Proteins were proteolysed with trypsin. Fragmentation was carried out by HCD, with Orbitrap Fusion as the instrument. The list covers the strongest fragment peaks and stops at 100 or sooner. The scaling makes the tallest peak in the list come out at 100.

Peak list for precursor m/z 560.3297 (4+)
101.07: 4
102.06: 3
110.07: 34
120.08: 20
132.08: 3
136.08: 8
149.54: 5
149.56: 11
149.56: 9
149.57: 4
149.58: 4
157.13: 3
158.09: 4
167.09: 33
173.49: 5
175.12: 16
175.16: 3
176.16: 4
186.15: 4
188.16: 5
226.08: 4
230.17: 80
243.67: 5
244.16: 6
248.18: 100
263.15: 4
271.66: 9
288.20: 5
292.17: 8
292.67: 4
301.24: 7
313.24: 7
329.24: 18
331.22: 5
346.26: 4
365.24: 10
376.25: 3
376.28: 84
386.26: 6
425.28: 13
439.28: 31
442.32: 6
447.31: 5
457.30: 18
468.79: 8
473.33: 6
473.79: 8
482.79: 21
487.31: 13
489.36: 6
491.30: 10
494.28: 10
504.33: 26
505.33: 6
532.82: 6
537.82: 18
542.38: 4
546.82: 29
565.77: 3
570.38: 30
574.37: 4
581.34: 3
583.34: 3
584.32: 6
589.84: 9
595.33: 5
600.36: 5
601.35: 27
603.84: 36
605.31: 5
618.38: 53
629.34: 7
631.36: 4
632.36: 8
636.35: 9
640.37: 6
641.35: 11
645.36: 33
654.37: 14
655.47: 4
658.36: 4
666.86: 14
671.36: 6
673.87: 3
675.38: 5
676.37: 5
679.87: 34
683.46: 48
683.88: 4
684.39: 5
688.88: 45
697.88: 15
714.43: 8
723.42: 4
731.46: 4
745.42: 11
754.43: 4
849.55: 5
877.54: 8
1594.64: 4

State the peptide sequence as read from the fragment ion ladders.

With a charge of 4+, the precursor at m/z 560.3297 amounts to 2237.290 Da as a neutral molecule.

y ladder from the C-terminus, baseline water + proton = 19.018:
y1 376.28: +357.26 = K(+229.16)
y2 504.33: +128.05 = Q
y3 618.38: +114.05 = N
y4 731.46: +113.08 = L/I
From the last y ion to the intact peptide (MH+): 1506.84 = a gap, left open

b series, read from the N-terminus, beginning at a proton (1.007):
b1 329.24: +328.23 = V with the terminal +229.16
b2 457.30: +128.06 = Q
b3 570.38: +113.08 = L/I
b4 683.46: +113.08 = L/I
b5 877.54: +194.08 = H(+57.02)

b 877.54 plus y 731.46 differs from the neutral mass plus two protons by 630.30 = a gap, left open

Together the steps give (+229.16)-VQLLH(+57.02)[gap 630.30]LNQK(+229.16), with each open stretch written as its mass. Any L could be I.

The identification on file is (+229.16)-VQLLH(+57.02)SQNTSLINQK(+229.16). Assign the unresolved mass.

630.30 Da is SQNTSL, whose residues add up to 630.297.
Calculated mass 2237.290 Da; observed 2237.290 Da.

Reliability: fairly high
Peaks accounted for: 101.07 (imm Q) | 110.07 (imm H) | 230.17 (cleaved tag) | 244.16 (y2-NH3++) | 301.24 (a1+) | 329.24 (b1+) | 376.28 (y1+) | 439.28 (b5++) | 457.30 (b2+) | 473.79 (b6-H2O++) | 482.79 (b6++) | 487.31 (y2-NH3+) | 504.33 (y2+) | 537.82 (b7-H2O++) | 542.38 (a3+) | 546.82 (b7++) | 570.38 (b3+) | 595.33 (b8-NH3++) | 600.36 (y3-H2O+) | 601.35 (y3-NH3+) | 603.84 (b8++) | 618.38 (y3+) | 645.36 (b9-H2O++) | 654.37 (b9++) | 655.47 (a4+) | 683.46 (b4+) | 688.88 (b10-H2O++) | 697.88 (b10++) | 714.43 (y4-NH3+) | 731.46 (y4+) | 745.42 (b11-H2O++) | 754.43 (b11++) | 849.55 (a5+) | 877.54 (b5+)